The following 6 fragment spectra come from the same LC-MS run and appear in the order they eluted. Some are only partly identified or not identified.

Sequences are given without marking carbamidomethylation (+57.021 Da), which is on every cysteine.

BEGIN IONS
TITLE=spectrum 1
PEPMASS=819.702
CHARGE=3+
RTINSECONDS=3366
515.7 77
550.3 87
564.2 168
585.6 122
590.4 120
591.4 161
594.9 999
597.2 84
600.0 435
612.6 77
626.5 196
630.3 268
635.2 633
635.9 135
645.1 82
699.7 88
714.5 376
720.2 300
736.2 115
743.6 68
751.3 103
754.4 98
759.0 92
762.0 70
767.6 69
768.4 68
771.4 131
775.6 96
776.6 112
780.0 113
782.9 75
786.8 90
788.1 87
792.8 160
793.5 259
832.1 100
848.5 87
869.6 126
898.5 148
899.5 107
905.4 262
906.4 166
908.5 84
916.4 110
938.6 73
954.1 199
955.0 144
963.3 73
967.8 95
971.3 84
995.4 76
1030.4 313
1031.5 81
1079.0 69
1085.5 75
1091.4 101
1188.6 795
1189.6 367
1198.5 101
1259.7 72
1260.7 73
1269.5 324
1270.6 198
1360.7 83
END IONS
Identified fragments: {"y4": 550.3, "y6": 720.2, "y7": 848.5, "y8": 905.4, "y9": 1091.4, "y10": 1188.6, "y10++": 594.9, "y11": 1259.7, "y11++": 630.3, "y13++": 714.5, "y14++": 771.4, "b9": 916.4, "b10": 1030.4, "b10++": 515.7, "b11++": 564.2, "b12": 1198.5, "b12++": 600.0, "b13": 1269.5, "b13++": 635.2, "b17++": 869.6, "y8 isotope": 906.4, "b10 isotope": 1031.5, "y10 isotope": 1189.6, "b13 isotope": 1270.6}
Proposed peptide: RGN[Deamidated]AGDCLANPAAPWGQGIDMER
Match confidence: likely
Runners-up: R[Deamidated]GNAGDCLANPAAPWGQGIDMER [unlikely]
Positional isomers that this scan does not fully resolve.

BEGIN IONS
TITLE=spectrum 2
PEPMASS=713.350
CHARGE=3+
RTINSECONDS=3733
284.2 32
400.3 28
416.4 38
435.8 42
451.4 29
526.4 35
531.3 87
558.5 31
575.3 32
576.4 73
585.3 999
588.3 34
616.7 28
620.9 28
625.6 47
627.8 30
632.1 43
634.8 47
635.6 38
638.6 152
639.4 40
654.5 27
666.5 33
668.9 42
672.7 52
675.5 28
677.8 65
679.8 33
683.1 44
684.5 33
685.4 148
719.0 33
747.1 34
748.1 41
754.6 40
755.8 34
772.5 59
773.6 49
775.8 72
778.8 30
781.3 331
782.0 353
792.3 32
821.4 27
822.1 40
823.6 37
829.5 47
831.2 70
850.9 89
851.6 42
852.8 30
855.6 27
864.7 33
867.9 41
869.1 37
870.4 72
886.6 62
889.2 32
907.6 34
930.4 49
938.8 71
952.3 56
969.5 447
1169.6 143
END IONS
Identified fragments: {"y3": 416.4, "y4": 531.3, "y7": 829.5, "y8": 886.6, "y10": 1169.6, "y10++": 585.3, "y13++": 719.0, "b6": 588.3, "b9": 870.4, "b10": 969.5, "b7-NH3": 685.4, "b8-H2O": 781.3}
Proposed peptide: AGDCLANPAVPWGQGIDIQR
Match confidence: probable
Elemental formula: C92H144N28O29S
Specificity: one end was not made by the enzyme
Order taken from the database: A1-A6, P8-A9, P11-W12, Q14-I16, I18-R20

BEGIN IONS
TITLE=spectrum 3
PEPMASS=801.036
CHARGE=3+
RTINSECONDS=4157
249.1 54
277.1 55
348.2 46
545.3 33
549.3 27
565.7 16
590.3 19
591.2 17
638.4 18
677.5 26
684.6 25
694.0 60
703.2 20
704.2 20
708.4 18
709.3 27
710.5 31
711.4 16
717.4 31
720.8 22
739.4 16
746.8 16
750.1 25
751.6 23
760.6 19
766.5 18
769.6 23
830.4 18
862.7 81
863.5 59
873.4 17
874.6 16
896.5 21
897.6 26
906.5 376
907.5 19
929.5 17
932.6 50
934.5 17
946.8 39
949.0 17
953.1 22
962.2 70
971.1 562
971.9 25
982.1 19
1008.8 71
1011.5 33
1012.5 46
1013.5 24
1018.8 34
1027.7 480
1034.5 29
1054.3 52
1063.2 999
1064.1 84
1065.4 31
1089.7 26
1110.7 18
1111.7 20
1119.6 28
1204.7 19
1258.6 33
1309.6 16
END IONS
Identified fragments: {"y13++": 717.4, "y15++": 862.7, "y16++": 906.5, "y17++": 971.1, "y18++": 1027.7, "y19++": 1063.2, "b2": 277.1, "b3": 348.2, "b6": 677.5}
Proposed peptide: YLALESMCT[Formyl]LASSEFSHEAVK
Match confidence: unlikely
Runners-up: YLALESMCTLAS[Formyl]SEFSHEAVK [unlikely]; YLALESMCTLASS[Formyl]EFSHEAVK [unlikely]
Positional isomers that this scan does not fully resolve.

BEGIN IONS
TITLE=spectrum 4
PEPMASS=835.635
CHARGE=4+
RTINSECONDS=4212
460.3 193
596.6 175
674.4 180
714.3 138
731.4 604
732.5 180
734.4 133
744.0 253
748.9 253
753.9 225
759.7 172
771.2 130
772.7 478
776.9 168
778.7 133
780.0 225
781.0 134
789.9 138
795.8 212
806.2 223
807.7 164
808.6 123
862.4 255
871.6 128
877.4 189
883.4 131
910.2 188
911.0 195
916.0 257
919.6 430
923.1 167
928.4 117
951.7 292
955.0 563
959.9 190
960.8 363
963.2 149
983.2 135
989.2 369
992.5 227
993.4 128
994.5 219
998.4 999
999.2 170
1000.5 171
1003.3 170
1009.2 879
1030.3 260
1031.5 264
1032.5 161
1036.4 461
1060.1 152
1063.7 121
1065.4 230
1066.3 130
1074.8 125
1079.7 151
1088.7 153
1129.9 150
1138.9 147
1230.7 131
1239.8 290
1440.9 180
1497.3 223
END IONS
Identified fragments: {"y4": 460.3, "y6": 674.4, "y7": 731.4, "y8": 862.4, "y9": 919.6, "y11": 1063.7, "b17++": 1003.3, "b18++": 1031.5, "b19++": 1060.1, "b20++": 1088.7, "b21++": 1138.9, "b24++": 1239.8, "b28++": 1440.9, "b20-H2O++": 1079.7, "y25++ or b24-H2O++": 1230.7, "y7 isotope": 732.5}
Proposed peptide: EAES[Formyl]CDCLQGFQLTHSLGGGTGSGMGTLLISK
Match confidence: unlikely

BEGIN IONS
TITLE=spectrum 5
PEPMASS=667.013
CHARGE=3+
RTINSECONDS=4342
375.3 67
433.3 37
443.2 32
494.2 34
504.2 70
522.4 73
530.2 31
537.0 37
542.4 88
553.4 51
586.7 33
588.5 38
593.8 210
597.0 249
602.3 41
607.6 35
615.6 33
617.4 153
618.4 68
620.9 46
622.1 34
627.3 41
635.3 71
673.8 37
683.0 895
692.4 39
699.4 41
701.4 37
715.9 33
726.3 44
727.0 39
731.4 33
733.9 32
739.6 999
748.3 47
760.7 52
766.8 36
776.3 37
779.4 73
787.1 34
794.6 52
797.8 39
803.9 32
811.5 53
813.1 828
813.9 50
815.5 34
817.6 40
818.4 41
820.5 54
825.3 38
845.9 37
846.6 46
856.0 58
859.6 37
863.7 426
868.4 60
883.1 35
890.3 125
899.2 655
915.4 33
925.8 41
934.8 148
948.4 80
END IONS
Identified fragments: {"y6": 820.5, "y10++": 597.0, "y12++": 683.0, "y13++": 739.6, "y14++": 813.1, "y14+++": 542.4, "y15++": 863.7, "y16++": 899.2, "y17++": 934.8, "b4": 375.3, "b5": 522.4, "b6": 635.3, "y16-H2O++": 890.3, "y16-H2O+++": 593.8, "b6-H2O": 617.4, "b6-H2O isotope": 618.4}
Proposed peptide: MAATFIGN[Deamidated]STAIQELFKR
Match confidence: probable
Elemental formula: C89H143N23O27S
Source protein: Tubulin beta-4A chain (Tubb4a, Q9D6F9)
Position in protein: 363-380
Order taken from the database: G7-N8, S9-I12, Q13-R18

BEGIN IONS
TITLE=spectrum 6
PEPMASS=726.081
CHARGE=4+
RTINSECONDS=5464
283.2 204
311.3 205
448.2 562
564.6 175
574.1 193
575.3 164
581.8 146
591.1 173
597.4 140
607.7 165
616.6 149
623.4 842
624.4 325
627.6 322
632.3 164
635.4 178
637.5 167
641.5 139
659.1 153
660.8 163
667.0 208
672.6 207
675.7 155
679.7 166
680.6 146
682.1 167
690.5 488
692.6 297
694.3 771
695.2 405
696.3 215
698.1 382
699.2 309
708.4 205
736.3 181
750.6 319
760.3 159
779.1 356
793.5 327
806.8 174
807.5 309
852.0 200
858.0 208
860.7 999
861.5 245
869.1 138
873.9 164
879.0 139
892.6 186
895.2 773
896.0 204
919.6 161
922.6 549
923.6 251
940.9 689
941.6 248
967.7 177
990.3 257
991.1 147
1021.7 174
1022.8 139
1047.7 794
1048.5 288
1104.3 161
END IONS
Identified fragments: {"y5": 623.4, "y6": 694.3, "y7": 807.5, "y8": 922.6, "y9": 1021.7, "b12++": 750.6, "b13++": 779.1, "b14++": 860.7, "b15++": 940.9, "b15+++": 627.6, "b17++": 1047.7, "b18++": 1104.3, "b22+++": 895.2, "y16++ or b16++": 990.3, "y5 isotope": 624.4, "y6 isotope": 695.2, "y8 isotope": 923.6, "y9 isotope": 1022.8}
Proposed peptide: NHEQLEGNERYEGYCVDLAYEIAK selected as M+1
Match confidence: possible
Runners-up: N[Deamidated]HEQLEGNERYEGYCVDLAYEIAK [unlikely]; NHEQ[Deamidated]LEGNERYEGYCVDLAYEIAK [unlikely]; NHEQLEGN[Deamidated]ERYEGYCVDLAYEIAK [unlikely]

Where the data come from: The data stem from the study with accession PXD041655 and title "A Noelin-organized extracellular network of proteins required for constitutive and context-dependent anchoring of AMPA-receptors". Species listed for the study: Mus musculus and Rattus norvegicus. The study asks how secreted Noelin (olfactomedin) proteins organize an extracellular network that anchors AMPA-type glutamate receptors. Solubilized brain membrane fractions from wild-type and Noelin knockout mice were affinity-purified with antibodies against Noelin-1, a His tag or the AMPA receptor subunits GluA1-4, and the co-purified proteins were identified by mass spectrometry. Experimental condition: method: Orbitrap Elite, nanoLC-MS/MS, CID top-10, positive; genotype: wild type; treatment: affinity purification with anti-GluA1-4 antibody mix. Digestion: trypsin. MS2 fragmentation method: CID. Fragment masses are of low resolution, good to about 0.5 m/z.